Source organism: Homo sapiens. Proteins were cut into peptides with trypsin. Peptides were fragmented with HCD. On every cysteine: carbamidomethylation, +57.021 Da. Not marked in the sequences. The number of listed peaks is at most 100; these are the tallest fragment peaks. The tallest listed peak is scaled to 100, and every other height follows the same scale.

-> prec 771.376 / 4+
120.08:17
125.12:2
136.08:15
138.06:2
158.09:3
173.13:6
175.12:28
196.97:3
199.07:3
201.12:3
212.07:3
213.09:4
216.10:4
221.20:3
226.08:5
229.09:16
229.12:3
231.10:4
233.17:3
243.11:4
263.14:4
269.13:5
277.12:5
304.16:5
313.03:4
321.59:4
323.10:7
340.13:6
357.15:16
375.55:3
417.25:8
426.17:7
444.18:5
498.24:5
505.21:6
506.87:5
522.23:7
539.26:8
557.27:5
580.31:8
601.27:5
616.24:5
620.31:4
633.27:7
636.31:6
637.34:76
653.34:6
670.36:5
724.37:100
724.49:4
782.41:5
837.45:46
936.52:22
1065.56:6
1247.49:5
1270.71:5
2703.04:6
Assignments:
175.12  y1
304.16  y2
417.25  y3
580.31  y4
637.34  y5
724.37  y6
837.45  y7
936.52  y8
1065.56  y9
229.09  b2
357.15  b3
444.18  b4
557.27  b5
670.36  b6
158.09  y1-NH3
620.31  y5-NH3
212.07  b2-NH3
340.13  b3-NH3
426.17  b4-H2O
539.26  b5-H2O
653.34  b6-NH3
173.13  int(SI-CO)
201.12  int(SI)
213.09  int(TE-H2O)
216.10  int(QS)
229.12  int(DL)
231.10  int(TE)
243.11  int(NQ)
277.12  int(FE)
505.21  int(FENN)
120.08  F immonium
136.08  Y immonium
Plausible peptides:
* NNQSIIFENNQADLEN(deam)ATEVLSGYLER	25%
* NNQSIIFEN(deam)NQADLENATEVLSGYLER	25%
* NNQSIIFENN(deam)QADLENATEVLSGYLER	20%
* NNQSIIFENNQ(deam)ADLENATEVLSGYLER	15%
* none of these	15%
Species: Homo sapiens